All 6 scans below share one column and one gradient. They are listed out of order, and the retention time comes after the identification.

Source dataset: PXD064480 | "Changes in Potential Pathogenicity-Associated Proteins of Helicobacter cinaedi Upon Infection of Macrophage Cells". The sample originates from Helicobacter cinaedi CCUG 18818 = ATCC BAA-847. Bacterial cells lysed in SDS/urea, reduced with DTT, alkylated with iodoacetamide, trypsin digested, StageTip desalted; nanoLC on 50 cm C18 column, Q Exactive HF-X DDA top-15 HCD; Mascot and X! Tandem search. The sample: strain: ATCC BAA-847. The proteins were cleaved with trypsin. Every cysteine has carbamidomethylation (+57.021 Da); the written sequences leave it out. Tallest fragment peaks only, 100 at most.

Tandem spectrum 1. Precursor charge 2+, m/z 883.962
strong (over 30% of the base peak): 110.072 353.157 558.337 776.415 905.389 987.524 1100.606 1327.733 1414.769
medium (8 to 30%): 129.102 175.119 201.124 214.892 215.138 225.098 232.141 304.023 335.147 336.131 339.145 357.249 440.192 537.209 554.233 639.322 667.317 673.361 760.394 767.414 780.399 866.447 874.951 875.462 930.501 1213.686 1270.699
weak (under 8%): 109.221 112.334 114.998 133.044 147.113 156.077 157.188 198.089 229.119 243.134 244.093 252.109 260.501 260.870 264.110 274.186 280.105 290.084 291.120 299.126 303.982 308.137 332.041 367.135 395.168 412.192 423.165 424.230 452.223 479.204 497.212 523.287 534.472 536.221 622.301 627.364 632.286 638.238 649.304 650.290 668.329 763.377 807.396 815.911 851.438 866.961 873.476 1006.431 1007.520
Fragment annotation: 110.072 = immonium H, 175.119 = y1, 198.089 = b2-H2O, 201.124 = int(IS), 225.098 = int(HS), 252.109 = int(NH), 274.186 = y2, 335.147 = b3-H2O, 336.131 = b3-NH3, 353.157 = b3, 412.192 = a4, 423.165 = b4-NH3, 440.192 = b4, 479.204 = b5-H2O, 497.212 = b5, 536.221 = b6-H2O, 537.209 = b6-NH3, 554.233 = b6, 558.337 = y5, 639.322 = a7, 649.304 = b7-H2O, 650.290 = b7-NH3, 667.317 = b7, 673.361 = y6, 760.394 = y7, 763.377 = b8-NH3, 767.414 = y16-H2O 2+, 776.415 = y16 2+, 780.399 = b8, 873.476 = y8, 874.951 = prec-H2O 2+, 930.501 = y9, 987.524 = y10, 1007.520 = b11, 1100.606 = y11, 1213.686 = y12, 1270.699 = y13, 1327.733 = y14, 1414.769 = y15
Best match: TNHSGGILGGISN[Deamidated]GNIVR
ID confidence: 98%
Eluted at 77.3 min

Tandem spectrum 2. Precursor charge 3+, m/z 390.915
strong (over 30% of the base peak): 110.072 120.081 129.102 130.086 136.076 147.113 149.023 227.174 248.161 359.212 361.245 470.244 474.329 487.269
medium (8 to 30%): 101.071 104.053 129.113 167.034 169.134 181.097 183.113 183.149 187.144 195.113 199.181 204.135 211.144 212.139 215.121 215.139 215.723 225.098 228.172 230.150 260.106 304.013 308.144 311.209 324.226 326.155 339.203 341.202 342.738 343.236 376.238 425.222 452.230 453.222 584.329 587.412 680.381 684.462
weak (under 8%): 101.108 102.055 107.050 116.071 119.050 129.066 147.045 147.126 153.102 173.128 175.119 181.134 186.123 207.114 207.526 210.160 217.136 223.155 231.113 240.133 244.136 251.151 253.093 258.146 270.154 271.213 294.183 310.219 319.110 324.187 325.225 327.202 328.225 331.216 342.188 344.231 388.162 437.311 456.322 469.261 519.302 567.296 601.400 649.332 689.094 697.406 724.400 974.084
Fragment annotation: 101.071 = immonium Q, 101.108 = a1, 104.053 = immonium M, 116.071 = y2-NH3 2+, 129.102 = y1-H2O, 130.086 = y1-NH3, 147.113 = y1, 187.144 = int(LT-CO), 199.181 = int(LL-CO), 210.160 = b2-H2O, 211.144 = b2-NH3, 215.139 = int(LT), 227.174 = int(LL), 228.172 = b2, 230.150 = y2-H2O, 244.136 = b4 2+, 248.161 = y2, 260.106 = int(MQ), 324.226 = int(PLL), 328.225 = int(LLT), 331.216 = a3, 339.203 = int(QPL), 341.202 = b3-H2O, 342.188 = b3-NH3, 342.738 = y6 2+, 343.236 = y3-H2O, 359.212 = b3, 361.245 = y3, 437.311 = int(PLLL), 456.322 = y4-H2O, 469.261 = b4-H2O, 470.244 = b4-NH3, 474.329 = y4, 487.269 = b4, 567.296 = b5-NH3, 584.329 = b5, 587.412 = y5, 680.381 = b6-NH3, 684.462 = y6, 697.406 = b6
Best match: KVMQPLLLTK
ID confidence: 99%
Eluted at 62.9 min

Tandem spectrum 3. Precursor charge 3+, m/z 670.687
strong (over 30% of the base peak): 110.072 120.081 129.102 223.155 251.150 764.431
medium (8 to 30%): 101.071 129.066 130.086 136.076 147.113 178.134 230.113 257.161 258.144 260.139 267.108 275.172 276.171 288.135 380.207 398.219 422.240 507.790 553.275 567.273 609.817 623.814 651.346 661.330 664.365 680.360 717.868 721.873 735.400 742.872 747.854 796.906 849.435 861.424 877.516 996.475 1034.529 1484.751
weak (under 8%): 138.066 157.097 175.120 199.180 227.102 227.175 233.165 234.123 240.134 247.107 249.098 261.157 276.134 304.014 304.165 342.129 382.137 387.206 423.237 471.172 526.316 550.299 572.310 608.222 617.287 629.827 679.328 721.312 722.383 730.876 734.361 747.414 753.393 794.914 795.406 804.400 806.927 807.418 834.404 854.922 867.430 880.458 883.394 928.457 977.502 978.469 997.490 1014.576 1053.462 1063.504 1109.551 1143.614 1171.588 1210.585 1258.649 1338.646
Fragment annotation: 101.071 = immonium Q, 110.072 = immonium H, 120.081 = immonium F, 129.102 = y1-H2O, 130.086 = y1-NH3, 147.113 = y1, 199.180 = int(II-CO), 223.155 = a2, 227.102 = int(PE), 227.175 = int(II), 230.113 = int(TQ), 249.098 = int(EH-H2O), 251.150 = b2, 257.161 = y2-H2O, 258.144 = y2-NH3, 267.108 = int(EH), 275.172 = y2, 276.134 = int(QF), 276.171 = int(FK), 342.129 = int(PEN[Deamidated]), 380.207 = b3-H2O, 382.137 = int(N[Deamidated]EH), 398.219 = b3, 422.240 = y3, 471.172 = int(PEN[Deamidated]E), 507.790 = y8 2+, 526.316 = b4, 550.299 = y4, 567.273 = b9 2+, 572.310 = y9 2+, 623.814 = b10 2+, 629.827 = y10 2+, 651.346 = y5, 680.360 = b11 2+, 721.312 = int(PEN[Deamidated]EHI), 721.873 = b12-H2O 2+, 730.876 = b12 2+, 734.361 = y12-NH3 2+, 742.872 = y12 2+, 747.414 = y6-NH3, 764.431 = y6, 794.914 = b13 2+, 806.927 = y13 2+, 849.435 = b7-H2O, 867.430 = b7, 877.516 = y7, 880.458 = y14 2+, 978.469 = b8-H2O, 996.475 = b8, 1014.576 = y8, 1143.614 = y9, 1258.649 = y10, 1484.751 = y12
Best match: HLFKPEN[Deamidated]EHIITQFQK
ID confidence: 99%
Eluted at 77.3 min

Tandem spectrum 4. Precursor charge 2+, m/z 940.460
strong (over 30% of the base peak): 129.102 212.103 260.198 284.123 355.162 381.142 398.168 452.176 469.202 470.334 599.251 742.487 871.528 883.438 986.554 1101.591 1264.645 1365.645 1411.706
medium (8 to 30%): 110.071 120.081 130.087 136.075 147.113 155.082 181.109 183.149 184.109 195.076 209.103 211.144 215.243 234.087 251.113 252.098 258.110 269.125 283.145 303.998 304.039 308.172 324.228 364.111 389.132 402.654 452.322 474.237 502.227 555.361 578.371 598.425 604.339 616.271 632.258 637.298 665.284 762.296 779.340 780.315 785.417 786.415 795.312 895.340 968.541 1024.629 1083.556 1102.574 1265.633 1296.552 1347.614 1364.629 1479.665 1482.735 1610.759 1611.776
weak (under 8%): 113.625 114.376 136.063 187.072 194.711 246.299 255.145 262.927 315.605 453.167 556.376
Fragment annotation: 120.081 = immonium F, 129.102 = y1-H2O, 130.087 = y1-NH3, 136.075 = immonium Y, 147.113 = y1, 155.082 = int(PG), 183.149 = int(PI-CO), 184.109 = a2, 187.072 = int(GE), 195.076 = b2-NH3, 211.144 = int(PI), 212.103 = b2, 251.113 = b3-H2O, 252.098 = b3-NH3, 258.110 = int(GEA), 260.198 = y2, 269.125 = b3, 284.123 = int(PGE), 324.228 = int(PIL), 355.162 = int(PGEA), 381.142 = b4-NH3, 389.132 = int(N[Deamidated]EGS), 398.168 = b4, 452.176 = b5-NH3, 452.322 = y4-H2O, 469.202 = b5, 470.334 = y4, 502.227 = int(PGEAF), 598.425 = y5, 599.251 = b6-NH3, 616.271 = b6, 742.487 = y7, 762.296 = b7-NH3, 779.340 = b7, 871.528 = y8, 883.438 = y16 2+, 968.541 = y9-H2O, 986.554 = y9, 1083.556 = y10-H2O, 1101.591 = y10, 1264.645 = y11, 1411.706 = y12, 1482.735 = y13, 1611.776 = y14
Best match: NPGEAFYDN[Deamidated]EGSKPILK
ID confidence: 99%
Eluted at 71.2 min

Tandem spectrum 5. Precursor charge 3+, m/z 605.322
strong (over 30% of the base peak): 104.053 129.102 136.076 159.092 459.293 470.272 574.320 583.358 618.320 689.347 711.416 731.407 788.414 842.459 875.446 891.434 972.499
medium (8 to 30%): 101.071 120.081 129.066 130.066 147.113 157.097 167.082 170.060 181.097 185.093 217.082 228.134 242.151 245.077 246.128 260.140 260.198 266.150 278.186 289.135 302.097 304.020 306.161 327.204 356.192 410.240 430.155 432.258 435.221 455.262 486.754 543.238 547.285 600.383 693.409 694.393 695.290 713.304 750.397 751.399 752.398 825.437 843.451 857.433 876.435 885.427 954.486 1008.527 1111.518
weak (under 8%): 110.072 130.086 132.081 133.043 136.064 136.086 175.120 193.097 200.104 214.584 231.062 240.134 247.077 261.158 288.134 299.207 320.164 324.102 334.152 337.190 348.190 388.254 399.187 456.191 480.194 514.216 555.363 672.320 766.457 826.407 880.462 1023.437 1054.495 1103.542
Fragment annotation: 101.071 = immonium Q, 104.053 = immonium M, 120.081 = b2-H2O 2+, 129.102 = y1-H2O, 130.086 = y1-NH3, 147.113 = y1, 157.097 = int(VG), 167.082 = int(PS-H2O), 185.093 = int(PS), 200.104 = int(AQ), 228.134 = int(QV), 231.062 = int(N[Deamidated]D), 240.134 = b2-NH3, 242.151 = int(IQ), 260.198 = y2, 302.097 = int(N[Deamidated]DA), 327.204 = int(VGGI), 356.192 = int(GGIQ), 388.254 = y3, 399.187 = int(PSVN[Deamidated]), 430.155 = int(N[Deamidated]DAQ), 459.293 = y4, 470.272 = b5, 486.754 = y9 2+, 514.216 = int(PSVN[Deamidated]D), 555.363 = a6, 574.320 = y5, 583.358 = b6, 672.320 = y6-NH3, 689.347 = y6, 693.409 = b7-H2O, 694.393 = b7-NH3, 711.416 = b7, 788.414 = y7, 825.437 = b8-NH3, 842.459 = b8, 857.433 = y8-H2O, 875.446 = y8, 954.486 = y9-H2O, 972.499 = y9, 1008.527 = b10-H2O, 1103.542 = y10
Best match: KQVGGIQMPSVN[Deamidated]DAQIK
ID confidence: 99%
Eluted at 76.0 min

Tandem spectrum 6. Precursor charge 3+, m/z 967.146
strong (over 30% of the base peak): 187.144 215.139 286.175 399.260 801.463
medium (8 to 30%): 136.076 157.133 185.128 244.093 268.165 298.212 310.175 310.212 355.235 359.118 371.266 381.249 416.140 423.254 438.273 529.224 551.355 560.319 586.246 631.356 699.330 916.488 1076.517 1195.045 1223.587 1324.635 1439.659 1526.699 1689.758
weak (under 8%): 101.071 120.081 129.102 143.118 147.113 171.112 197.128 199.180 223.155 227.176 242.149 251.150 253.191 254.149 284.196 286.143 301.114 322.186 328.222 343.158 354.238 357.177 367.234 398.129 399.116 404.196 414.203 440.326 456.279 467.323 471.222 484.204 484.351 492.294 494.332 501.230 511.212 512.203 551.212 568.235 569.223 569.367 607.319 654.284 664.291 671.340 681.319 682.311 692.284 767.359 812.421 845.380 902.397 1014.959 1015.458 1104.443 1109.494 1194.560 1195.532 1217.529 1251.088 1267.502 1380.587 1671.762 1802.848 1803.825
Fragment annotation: 101.071 = immonium Q, 120.081 = immonium F, 129.102 = y1-H2O, 136.076 = immonium Y, 143.118 = int(LG-CO), 147.113 = y1, 157.133 = int(IA-CO), 171.112 = int(LG), 185.128 = int(IA), 187.144 = a2, 197.128 = b2-H2O, 199.180 = int(LL-CO), 215.139 = b2, 223.155 = int(HI-CO), 227.176 = int(LL), 242.149 = int(GIA), 244.093 = int(DQ), 251.150 = int(HI), 268.165 = b3-H2O, 284.196 = int(LLG), 286.175 = b3, 298.212 = int(IAL), 301.114 = int(GDQ), 310.175 = y2, 322.186 = int(IAH), 355.235 = int(ALLG), 357.177 = int(QDI), 359.118 = int(DQD), 371.266 = a4, 381.249 = b4-H2O, 399.260 = b4, 416.140 = int(GDQD), 423.254 = y3, 494.332 = b5-H2O, 551.355 = b6-H2O, 560.319 = y4, 569.367 = b6, 631.356 = y5, 801.463 = y7, 845.380 = y14 2+, 916.488 = y8, 1014.959 = y17-NH3 2+, 1015.458 = y17-NH3 2+ isotope, 1076.517 = y9, 1109.494 = y19 2+, 1223.587 = y10, 1251.088 = y22 2+, 1324.635 = y11, 1439.659 = y12, 1526.699 = y13, 1671.762 = y14-H2O, 1689.758 = y14, 1802.848 = y15
Best match: TIALLGLGDQDIYSDTFCN[Deamidated]GIAHIYK
ID confidence: 99%
Eluted at 119.7 min